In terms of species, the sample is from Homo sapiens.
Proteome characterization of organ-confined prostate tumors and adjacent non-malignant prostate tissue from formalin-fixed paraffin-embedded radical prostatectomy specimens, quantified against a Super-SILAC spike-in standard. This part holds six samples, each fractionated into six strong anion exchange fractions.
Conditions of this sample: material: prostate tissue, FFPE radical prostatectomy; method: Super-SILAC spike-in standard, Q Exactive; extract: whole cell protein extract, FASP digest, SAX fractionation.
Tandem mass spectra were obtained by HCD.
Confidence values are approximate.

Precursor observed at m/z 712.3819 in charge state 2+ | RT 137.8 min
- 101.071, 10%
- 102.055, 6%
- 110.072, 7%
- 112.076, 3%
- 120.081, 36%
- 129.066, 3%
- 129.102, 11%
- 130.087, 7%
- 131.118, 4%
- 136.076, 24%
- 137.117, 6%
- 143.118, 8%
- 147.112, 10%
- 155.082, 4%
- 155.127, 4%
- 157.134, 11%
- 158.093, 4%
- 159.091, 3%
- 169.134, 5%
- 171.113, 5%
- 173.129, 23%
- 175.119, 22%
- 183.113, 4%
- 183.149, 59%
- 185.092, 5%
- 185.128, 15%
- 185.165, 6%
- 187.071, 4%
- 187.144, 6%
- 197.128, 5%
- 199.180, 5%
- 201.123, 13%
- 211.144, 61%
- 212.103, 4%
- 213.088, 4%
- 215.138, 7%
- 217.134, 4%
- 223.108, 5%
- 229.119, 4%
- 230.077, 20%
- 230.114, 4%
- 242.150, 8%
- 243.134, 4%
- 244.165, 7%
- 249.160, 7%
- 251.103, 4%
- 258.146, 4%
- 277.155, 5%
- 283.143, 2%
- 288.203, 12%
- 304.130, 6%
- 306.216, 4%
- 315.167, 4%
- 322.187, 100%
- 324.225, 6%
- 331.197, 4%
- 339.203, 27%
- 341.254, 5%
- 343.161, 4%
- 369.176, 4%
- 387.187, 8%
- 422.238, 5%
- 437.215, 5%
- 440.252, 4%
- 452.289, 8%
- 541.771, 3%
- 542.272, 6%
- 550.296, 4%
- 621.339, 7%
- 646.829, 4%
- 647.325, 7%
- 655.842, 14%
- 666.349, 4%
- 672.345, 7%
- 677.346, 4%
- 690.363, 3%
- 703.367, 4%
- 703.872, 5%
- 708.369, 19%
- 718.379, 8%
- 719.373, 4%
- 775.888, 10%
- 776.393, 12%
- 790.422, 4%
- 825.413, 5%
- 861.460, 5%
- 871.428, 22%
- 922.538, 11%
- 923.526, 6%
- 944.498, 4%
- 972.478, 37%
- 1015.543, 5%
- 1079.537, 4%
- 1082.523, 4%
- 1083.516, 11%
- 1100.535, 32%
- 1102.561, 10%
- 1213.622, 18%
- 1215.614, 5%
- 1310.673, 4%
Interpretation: LPIQTYSALN(deam)FR
Probability correct: 0.99
Calculated monoisotopic mass: 1422.7507 Da | Mass error: -1.0 ppm | Intensity explained: 63% | Organism: Homo sapiens | Observed mass: 1422.749 Da
Peak labels:
| m/z | ion |
|---|---|
| 322.187 | y2 |
| 211.144 | b2 |
| 183.149 | a2 |
| 972.478 | y8 |
| 120.081 | imm. F |
| 1100.535 | y9 |
| 339.203 | int. PIQ |
| 136.076 | imm. Y |
| 175.119 | y1 |
| 871.428 | y7 |
| 708.369 | y6 |
| 1213.622 | y10 |
| 185.128 | int. AL |
| 655.842 | y11 2+ |
| 201.123 | int. LN(deam)-CO |
| 157.134 | int. AL-CO |
| 1083.516 | y9-NH3 |
| 101.071 | imm. Q |
| 452.289 | b4 |
| 387.187 | int. SALN(deam) |
| 242.150 | int. IQ |
| 647.325 | y11-NH3 2+ |
| 621.339 | y5 |
| 324.225 | b3 |
| 437.215 | y3 |
| 703.872 | parent-NH3 2+ |
| 223.108 | int. YS-CO |
| 550.296 | y4 |
| 230.114 | int. QT |
| 212.103 | int. QT-H2O |
| 306.216 | b3-H2O |
| 229.119 | int. LN(deam) |
| 646.829 | y11-H2O 2+ |
| 440.252 | int. PIQT |
| 1082.523 | y9-H2O |
| 158.093 | y1-NH3 |
| 251.103 | int. YS |
| 1310.673 | y11 |
| 690.363 | y6-H2O |
| 541.771 | y9-H2O 2+ |